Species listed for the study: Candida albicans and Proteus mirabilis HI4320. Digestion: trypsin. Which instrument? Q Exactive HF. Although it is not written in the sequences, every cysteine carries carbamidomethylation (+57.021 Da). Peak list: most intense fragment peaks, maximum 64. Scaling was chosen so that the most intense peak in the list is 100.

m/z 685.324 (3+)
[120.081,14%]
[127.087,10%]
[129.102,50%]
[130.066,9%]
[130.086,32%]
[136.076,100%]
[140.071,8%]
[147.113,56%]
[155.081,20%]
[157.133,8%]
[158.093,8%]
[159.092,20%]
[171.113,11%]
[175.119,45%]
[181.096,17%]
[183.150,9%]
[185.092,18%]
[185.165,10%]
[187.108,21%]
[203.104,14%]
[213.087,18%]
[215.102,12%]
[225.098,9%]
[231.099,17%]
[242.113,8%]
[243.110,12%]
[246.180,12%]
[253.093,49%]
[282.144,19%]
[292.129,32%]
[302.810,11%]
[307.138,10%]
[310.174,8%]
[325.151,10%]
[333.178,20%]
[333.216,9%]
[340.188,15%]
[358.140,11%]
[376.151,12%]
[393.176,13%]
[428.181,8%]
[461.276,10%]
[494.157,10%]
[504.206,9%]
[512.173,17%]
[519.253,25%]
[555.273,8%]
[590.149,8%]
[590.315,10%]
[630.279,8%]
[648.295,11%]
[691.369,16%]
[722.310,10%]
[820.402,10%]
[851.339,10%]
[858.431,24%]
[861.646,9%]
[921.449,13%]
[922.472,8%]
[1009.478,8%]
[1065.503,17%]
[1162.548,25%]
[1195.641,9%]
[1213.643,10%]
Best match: ETYQAPTTPGSTETEQSVK
Confidence in the match: 99%
Other contenders: none close
Modified residues: none
Formula: C86H136N22O36
Calculated mass: 2052.9488 Da
Bonds covered: 11 of 18
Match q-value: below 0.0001
Source protein: Sec-independent protein translocase protein TatB (tatB, B4EWD3)
Taxon: Proteus mirabilis
Precursor neutral mass: 2052.950 Da
Assigned peaks:
[120.081,14%] = n/a
[127.087,10%] = n/a
[129.102,50%] = y1-H2O
[130.066,9%] = n/a
[130.086,32%] = y1-NH3
[136.076,100%] = imm. Y
[140.071,8%] = n/a
[147.113,56%] = y1
[155.081,20%] = n/a
[157.133,8%] = n/a
[158.093,8%] = n/a
[159.092,20%] = n/a
[171.113,11%] = n/a
[175.119,45%] = n/a
[181.096,17%] = n/a
[183.150,9%] = n/a
[185.092,18%] = n/a
[185.165,10%] = n/a
[187.108,21%] = n/a
[203.104,14%] = a2
[213.087,18%] = b2-H2O
[215.102,12%] = n/a
[225.098,9%] = n/a
[231.099,17%] = b2
[242.113,8%] = internal-PGS
[243.110,12%] = n/a
[246.180,12%] = y2
[253.093,49%] = n/a
[282.144,19%] = n/a
[292.129,32%] = n/a
[302.810,11%] = n/a
[307.138,10%] = n/a
[310.174,8%] = n/a
[325.151,10%] = n/a
[333.178,20%] = n/a
[333.216,9%] = y3
[340.188,15%] = n/a
[358.140,11%] = n/a
[376.151,12%] = b3-H2O
[393.176,13%] = internal-TYQ
[428.181,8%] = n/a
[461.276,10%] = y4
[494.157,10%] = n/a
[504.206,9%] = b4-H2O
[512.173,17%] = n/a
[519.253,25%] = n/a
[555.273,8%] = n/a
[590.149,8%] = n/a
[590.315,10%] = y5
[630.279,8%] = n/a
[648.295,11%] = n/a
[691.369,16%] = y6
[722.310,10%] = n/a
[820.402,10%] = y7
[851.339,10%] = n/a
[858.431,24%] = n/a
[861.646,9%] = n/a
[921.449,13%] = y8
[922.472,8%] = n/a
[1009.478,8%] = n/a
[1065.503,17%] = y10
[1162.548,25%] = y11
[1195.641,9%] = n/a
[1213.643,10%] = n/a